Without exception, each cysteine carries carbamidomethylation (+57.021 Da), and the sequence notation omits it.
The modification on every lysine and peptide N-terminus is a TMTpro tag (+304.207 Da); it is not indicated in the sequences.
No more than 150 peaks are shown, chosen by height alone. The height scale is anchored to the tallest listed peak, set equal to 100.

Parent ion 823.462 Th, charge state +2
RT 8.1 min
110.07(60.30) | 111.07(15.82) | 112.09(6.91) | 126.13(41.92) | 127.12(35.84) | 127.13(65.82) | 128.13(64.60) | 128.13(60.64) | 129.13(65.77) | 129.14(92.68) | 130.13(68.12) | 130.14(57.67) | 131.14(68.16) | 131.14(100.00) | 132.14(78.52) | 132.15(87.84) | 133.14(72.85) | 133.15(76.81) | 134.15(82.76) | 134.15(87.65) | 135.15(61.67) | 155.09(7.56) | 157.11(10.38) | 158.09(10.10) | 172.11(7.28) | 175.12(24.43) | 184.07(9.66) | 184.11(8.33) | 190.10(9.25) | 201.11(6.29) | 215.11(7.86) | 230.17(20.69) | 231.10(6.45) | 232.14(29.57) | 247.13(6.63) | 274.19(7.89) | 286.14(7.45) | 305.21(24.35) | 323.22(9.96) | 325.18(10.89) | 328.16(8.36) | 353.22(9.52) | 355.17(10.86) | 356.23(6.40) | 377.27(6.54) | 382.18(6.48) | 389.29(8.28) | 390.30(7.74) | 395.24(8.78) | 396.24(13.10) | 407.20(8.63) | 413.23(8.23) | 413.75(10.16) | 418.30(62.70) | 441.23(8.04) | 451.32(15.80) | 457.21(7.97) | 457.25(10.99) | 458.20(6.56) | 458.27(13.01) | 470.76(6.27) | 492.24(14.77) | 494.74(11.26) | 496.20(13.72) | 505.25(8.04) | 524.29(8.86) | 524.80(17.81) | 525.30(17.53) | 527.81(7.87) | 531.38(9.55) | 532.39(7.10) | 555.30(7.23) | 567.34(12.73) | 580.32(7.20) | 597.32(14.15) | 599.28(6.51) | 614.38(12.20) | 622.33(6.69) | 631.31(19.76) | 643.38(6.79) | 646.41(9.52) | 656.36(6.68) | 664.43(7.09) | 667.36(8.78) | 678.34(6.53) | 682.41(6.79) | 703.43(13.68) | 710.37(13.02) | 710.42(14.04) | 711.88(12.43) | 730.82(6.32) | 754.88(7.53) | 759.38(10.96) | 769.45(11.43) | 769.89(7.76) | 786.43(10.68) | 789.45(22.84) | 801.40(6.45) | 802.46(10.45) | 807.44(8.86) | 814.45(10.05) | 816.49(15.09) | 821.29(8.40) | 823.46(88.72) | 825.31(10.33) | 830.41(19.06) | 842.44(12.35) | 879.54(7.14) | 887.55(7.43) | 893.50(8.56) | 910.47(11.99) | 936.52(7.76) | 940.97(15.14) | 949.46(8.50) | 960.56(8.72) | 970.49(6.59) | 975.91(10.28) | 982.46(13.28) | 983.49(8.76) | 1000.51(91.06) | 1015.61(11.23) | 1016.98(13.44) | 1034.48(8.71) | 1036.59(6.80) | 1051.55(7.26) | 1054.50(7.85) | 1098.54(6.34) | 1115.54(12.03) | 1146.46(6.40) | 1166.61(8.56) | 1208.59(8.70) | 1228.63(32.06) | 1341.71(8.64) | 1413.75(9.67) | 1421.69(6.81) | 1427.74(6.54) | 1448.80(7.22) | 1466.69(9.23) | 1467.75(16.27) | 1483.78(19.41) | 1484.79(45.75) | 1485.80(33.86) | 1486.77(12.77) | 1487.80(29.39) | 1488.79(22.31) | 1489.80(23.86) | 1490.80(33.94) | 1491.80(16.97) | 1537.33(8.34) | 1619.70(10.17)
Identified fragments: 175.12 = y1 +R; 232.14 = y2 +G; 631.31 = y6; 759.38 = y7 +Q; 830.41 = y8 +A; 1000.51 = y10 +GL; 1115.54 = y11 +D; 1228.63 = y12 +L; 418.30 = b1 +L; 531.38 = b2 +L; 646.41 = b3 +D; 703.43 = b4 +G; 887.55 = b6 +LA; 1015.61 = b7 +Q; 157.11 = y1-18; 158.09 = y1-17; 215.11 = y2-17; 983.49 = y10-17; 390.30 = a1; 814.45 = precursor-18^2; 823.46 = precursor^2; 286.14 = int. LDG; 328.16 = int. QAQ; 112.09 = imm(R-17); 305.21 = whole tag; 126.13 = tag reporter; 127.12 = tag reporter; 127.13 = tag reporter; 128.13 = tag reporter; 128.13 = tag reporter; 129.13 = tag reporter; 129.14 = tag reporter; 130.13 = tag reporter; 130.14 = tag reporter; 131.14 = tag reporter; 131.14 = tag reporter; 132.14 = tag reporter; 132.15 = tag reporter; 133.14 = tag reporter; 133.15 = tag reporter; 134.15 = tag reporter; 134.15 = tag reporter; 135.15 = tag reporter
Candidate: LLDGLAQAQAEGR
Conf.: 99%
Calculated mass: 1644.9120 Da; Intensity explained: 59%; Bonds covered: 9 of 12; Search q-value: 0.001; Protein: 1-phosphatidylinositol 4,5-bisphosphate phosphodiesterase beta-3 (PLCB3, Q01970); Location: 992-1004; Neutral mass: 1644.909 Da

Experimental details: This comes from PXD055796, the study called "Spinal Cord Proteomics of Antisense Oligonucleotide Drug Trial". This one is from Homo sapiens. Sample details: run type: fraction series; material: spinal cord tissue; extract: high-pH reversed-phase peptide fraction; fraction: 86. Enzyme used for proteolysis: trypsin. The measurements used Orbitrap Astral as the mass spectrometer and HCD for fragmentation.